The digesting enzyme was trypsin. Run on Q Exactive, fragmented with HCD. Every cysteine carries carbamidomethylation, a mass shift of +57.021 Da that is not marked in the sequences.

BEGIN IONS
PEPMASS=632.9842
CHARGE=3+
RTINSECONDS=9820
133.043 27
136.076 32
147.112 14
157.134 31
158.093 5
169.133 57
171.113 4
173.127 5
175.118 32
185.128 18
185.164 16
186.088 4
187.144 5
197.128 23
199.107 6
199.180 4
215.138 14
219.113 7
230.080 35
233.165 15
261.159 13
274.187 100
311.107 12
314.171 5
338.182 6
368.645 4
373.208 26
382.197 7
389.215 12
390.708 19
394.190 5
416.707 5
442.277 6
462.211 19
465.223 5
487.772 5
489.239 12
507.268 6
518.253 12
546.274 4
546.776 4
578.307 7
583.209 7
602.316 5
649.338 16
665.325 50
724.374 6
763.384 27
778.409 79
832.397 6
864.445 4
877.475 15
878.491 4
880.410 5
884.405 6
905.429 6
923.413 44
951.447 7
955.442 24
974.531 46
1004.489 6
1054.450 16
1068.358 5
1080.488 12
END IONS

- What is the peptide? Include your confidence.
  1) LGQHAAANCPVIFEDVR | near certain, 99%

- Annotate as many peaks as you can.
    133.043 immonium C(cam)
  158.093 y1-NH3
  169.133 PV-CO internal
  171.113 b2
  175.118 y1
  186.088 GQ internal
  197.128 PV internal
  233.165 IF-CO internal
  261.159 IF internal
  274.187 y2
  382.197 b8^2+
  389.215 y3
  462.211 b9^2+
  487.772 y8^2+
  507.268 b5
  518.253 y4
  578.307 b6
  649.338 b7
  665.325 y5
  763.384 b8
  778.409 y6
  877.475 y7
  923.413 b9
  974.531 y8

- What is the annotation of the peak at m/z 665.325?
  m/z 665.325 = y5; the last 5 residues (FEDVR), charge 1+.

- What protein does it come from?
  Short/branched chain specific acyl-CoA dehydrogenase, mitochondrial (TRIADDRAFT_19851, B3RK82, Trichoplax adhaerens), residues 212 to 228.

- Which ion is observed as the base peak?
  The peak at m/z 274.187 is y2: the last 2 residues (VR), charge 1+.